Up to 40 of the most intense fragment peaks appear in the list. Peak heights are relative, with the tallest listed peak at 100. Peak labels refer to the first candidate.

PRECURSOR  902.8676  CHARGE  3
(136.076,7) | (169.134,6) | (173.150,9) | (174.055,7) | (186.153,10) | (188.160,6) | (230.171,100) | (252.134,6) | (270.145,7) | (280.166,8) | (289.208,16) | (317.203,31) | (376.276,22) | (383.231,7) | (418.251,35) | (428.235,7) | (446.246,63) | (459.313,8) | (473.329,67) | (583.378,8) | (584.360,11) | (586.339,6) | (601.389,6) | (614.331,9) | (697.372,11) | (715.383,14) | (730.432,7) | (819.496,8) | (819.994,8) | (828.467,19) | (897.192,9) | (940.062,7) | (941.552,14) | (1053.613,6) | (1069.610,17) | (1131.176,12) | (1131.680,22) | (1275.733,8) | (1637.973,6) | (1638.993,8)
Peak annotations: [(230.171, "tag ion"), (252.134, "int PAT-H2O"), (270.145, "int PAT"), (289.208, "a1"), (317.203, "b1"), (376.276, "y1"), (383.231, "int PATL"), (418.251, "a2"), (428.235, "b2-H2O"), (446.246, "b2"), (473.329, "y2"), (583.378, "y3-H2O"), (584.360, "y3-NH3"), (586.339, "a4"), (601.389, "y3"), (614.331, "b4"), (697.372, "b5-H2O"), (715.383, "b5"), (730.432, "y4"), (819.496, "y12^2"), (819.994, "y12^2 13C"), (828.467, "b6"), (897.192, "prec-NH3^3"), (940.062, "y14^2"), (941.552, "b7"), (1053.613, "b17^2"), (1069.610, "b8"), (1131.176, "y18^2"), (1131.680, "y18^2 13C"), (1637.973, "y12")]
Ranked matches:
* (+229.16)-SEPATLLQPVTIREIVEQPK(+229.16) (99%)
Modifications: a TMT 6/10/11-plex tag on the N-terminus and a TMT 6/10/11-plex tag on K20
Theoretical neutral mass: 2705.5733 Da
Error: +2.8 ppm
Share of listed intensity explained: 88%
Cleavages seen: 11 of 19
Protein's organism: Mus musculus

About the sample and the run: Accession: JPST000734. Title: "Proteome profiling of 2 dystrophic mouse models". In terms of species, the sample is from Mus musculus. The sample: strain: C57BL/6 background; material: tibialis anterior muscle; health: mixed: healthy and Duchenne muscular dystrophy models; time: 16 weeks of age; multiplexed genotypes: wild type, mdx, mdx52 (3 mice each); fraction: IEF fraction 66. The peptides result from digestion with trypsin. Spectra were acquired by HCD fragmentation; the instrument was Q Exactive.